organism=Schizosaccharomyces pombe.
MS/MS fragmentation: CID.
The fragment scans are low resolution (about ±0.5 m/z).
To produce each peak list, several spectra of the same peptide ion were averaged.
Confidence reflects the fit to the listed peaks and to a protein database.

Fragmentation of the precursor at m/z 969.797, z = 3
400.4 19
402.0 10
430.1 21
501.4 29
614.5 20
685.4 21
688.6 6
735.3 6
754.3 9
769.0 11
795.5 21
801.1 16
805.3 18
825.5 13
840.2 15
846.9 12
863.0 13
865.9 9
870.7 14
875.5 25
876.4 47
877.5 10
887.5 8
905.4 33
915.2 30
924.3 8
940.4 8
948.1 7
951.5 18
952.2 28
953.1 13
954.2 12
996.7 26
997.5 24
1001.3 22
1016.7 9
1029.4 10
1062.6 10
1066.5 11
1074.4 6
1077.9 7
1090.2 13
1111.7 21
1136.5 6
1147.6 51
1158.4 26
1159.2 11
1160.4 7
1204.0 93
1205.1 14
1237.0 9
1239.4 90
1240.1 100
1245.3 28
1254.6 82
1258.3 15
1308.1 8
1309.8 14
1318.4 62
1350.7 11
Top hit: STQIPQFLNEC[Carbamidomethyl]PYAQEGC[Carbamidomethyl]VAITQPR
Est. probability: 90%
Bond coverage: 12 of 24
Species: Schizosaccharomyces pombe
Stretches of unproven order: S1-I4, P5-L8, P12-A14, Q15-E16, G17-C18, Q23-R25
Fragment ions: 430.1 (b4); 501.4 (y9 2+ or y4); 685.4 (y6); 795.5 (y14 2+); 825.5 (b14 2+); 875.5 (y15 2+); 887.5 (a8); 915.2 (b8); 940.4 (y16 2+); 996.7 (y17 2+); 1001.3 (y9); 1029.4 (b9); 1062.6 (b18 2+); 1147.6 (b20 2+); 1158.4 (b10); 1204.0 (b21 2+); 1239.4 (y21 2+); 1254.6 (b22 2+); 1258.3 (y11); 1318.4 (b11 or b23 2+)